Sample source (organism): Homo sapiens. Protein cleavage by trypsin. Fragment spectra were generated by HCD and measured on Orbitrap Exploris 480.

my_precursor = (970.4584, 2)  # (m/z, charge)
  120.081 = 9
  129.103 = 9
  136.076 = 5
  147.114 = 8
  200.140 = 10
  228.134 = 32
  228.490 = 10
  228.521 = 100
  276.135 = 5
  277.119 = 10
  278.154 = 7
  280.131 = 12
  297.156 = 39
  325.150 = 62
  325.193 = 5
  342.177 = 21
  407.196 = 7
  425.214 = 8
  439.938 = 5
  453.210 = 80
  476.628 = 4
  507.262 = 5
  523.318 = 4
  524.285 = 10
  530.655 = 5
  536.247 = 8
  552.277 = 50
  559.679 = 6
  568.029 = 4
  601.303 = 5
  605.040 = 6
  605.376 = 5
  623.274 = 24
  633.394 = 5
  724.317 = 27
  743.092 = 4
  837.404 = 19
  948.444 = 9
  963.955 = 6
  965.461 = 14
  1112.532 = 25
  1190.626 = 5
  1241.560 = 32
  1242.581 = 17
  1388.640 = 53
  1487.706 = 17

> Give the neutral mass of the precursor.
The value is 1938.902 Da, the product of (m/z − 1.00728) and 2.

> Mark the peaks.
immonium F: 120.081
y1-H2O+: 129.103
y1+: 147.114
internal VQ-CO: 200.140
internal VQ: 228.134
internal FQ: 276.135
internal FE: 277.119
y2+: 278.154
a3+: 297.156
b3+: 325.150
internal NVQ: 342.177
y3+: 407.196
a4+: 425.214
b4+: 453.210
a5+: 524.285
b5+: 552.277
y5+: 623.274
y6+: 724.317
y7+: 837.404
y8-NH3+: 948.444
y8+: 965.461
y9+: 1112.532
y10+: 1241.560
y11+: 1388.640
y12+: 1487.706

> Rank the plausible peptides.
[-17.0265]-QNVQVFEFQLTSEEMK [99%]

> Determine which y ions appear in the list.
y1, y2, y3, y5, y6, y7, y8, y9, y10, y11 and y12.